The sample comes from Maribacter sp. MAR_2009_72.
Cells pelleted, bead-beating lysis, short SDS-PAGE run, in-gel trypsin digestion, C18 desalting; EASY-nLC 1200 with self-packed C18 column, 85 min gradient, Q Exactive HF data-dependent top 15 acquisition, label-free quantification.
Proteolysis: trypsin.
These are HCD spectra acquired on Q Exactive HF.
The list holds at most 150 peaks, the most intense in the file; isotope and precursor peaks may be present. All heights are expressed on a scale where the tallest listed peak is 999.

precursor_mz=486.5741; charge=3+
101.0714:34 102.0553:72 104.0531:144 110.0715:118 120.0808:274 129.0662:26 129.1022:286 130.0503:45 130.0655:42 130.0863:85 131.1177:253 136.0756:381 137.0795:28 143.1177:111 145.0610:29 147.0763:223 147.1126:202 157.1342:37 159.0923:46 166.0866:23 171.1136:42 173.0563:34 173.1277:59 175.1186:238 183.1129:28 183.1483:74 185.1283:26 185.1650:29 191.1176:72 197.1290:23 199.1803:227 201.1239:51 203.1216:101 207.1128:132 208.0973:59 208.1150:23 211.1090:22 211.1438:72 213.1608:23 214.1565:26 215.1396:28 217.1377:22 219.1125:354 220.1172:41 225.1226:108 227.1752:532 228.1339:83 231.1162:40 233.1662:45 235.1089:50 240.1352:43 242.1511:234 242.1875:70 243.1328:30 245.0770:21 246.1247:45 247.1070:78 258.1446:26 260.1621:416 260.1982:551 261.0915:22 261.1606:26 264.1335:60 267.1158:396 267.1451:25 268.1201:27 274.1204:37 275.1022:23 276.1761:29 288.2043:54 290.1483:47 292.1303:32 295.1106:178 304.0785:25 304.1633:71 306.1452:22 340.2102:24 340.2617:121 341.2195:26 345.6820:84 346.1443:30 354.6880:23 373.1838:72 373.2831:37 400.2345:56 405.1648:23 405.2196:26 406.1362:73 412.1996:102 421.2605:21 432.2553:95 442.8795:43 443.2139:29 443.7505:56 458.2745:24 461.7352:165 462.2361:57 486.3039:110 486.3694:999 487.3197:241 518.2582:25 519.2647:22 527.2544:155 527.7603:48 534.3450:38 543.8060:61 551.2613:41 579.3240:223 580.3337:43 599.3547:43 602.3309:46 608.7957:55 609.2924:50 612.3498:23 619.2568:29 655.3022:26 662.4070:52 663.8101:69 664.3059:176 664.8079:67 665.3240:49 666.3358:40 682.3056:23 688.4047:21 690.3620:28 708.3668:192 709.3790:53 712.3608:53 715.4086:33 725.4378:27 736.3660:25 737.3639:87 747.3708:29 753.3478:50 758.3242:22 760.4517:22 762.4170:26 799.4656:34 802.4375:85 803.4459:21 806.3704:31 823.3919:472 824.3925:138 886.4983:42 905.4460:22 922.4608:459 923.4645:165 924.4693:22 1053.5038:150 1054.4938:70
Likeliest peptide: IQYMVDEFKER - secure
PTMs: none
Chemical formula: C65H100N16O20S
Theoretical neutral mass: 1456.7021 Da
Bond coverage: 9 of 10
Measured neutral mass: 1456.700 Da
Stretches of unproven order: I1-Q2
Fragment annotation:
imm Q 101.0714
imm E 102.0553
imm M 104.0531
imm F 120.0808
imm Y 136.0756
imm Y 13C 137.0795
y1 175.1186
a2 214.1565
b2-17 225.1226
b2 242.1511
y2 304.1633
y5-18^2 345.6820
int(MVD) 346.1443
y5^2 354.6880
y6^2 412.1996
y3 432.2553
y7^2 461.7352
y7^2 13C 462.2361
y8^2 527.2544
y8^2 13C 527.7603
y4 579.3240
y10-18^2 663.8101
y10-17^2 664.3059
y10-17^2 13C 664.8079
y5-18 690.3620
y5 708.3668
y6-17 806.3704
y6 823.3919
y6 13C 824.3925
y7 922.4608
y7 13C 923.4645
y7 13C2 924.4693
y8 1053.5038